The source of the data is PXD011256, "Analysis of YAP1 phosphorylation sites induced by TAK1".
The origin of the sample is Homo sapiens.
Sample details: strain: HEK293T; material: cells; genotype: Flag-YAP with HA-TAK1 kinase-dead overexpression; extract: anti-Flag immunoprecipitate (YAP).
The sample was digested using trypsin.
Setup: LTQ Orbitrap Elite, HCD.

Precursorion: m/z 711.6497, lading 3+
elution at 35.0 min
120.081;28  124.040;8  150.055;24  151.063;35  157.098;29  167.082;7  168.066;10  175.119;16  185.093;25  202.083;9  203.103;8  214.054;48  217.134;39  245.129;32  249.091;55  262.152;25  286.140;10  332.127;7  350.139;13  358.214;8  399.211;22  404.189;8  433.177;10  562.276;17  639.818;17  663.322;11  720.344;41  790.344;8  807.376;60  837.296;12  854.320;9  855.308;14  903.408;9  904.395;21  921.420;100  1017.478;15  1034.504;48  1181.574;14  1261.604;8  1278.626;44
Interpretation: TM[+15.9949]TTN[+0.9840]SSDPFLNSGTYHSR
Confidence: tentative
Alternatives: TM[+15.9949]TTNSSDPFLNSGTYHSR isolated at M+1 [doubtful]
A deamidated peptide is hard to tell from a heavier isotope of the unmodified one.
Protein match: Transcriptional coactivator YAP1 (YAP1, P46937); Position in protein: 376-394; Taxon: Homo sapiens
Peaks accounted for, taking the likeliest candidate:
120.081;28[imm F]  124.040;8[?]  150.055;24[?]  151.063;35[?]  157.098;29[?]  167.082;7[?]  168.066;10[?]  175.119;16[y1]  185.093;25[b2-64]  202.083;9[int. NS]  203.103;8[int. TT]  214.054;48[?]  217.134;39[int. PF-28]  245.129;32[int. PF]  249.091;55[b2]  262.152;25[y2]  286.140;10[b3-64]  332.127;7[b3-18]  350.139;13[b3]  358.214;8[int. PFL]  399.211;22[y3]  404.189;8[y7^2]  433.177;10[b4-18]  562.276;17[y4]  639.818;17[y11^2]  663.322;11[y5]  720.344;41[y6]  790.344;8[y7-17]  807.376;60[y7]  837.296;12[b8-18]  854.320;9[?]  855.308;14[b8]  903.408;9[y8-18]  904.395;21[y8-17]  921.420;100[y8]  1017.478;15[y9-17]  1034.504;48[y9]  1181.574;14[y10]  1261.604;8[y11-17]  1278.626;44[y11]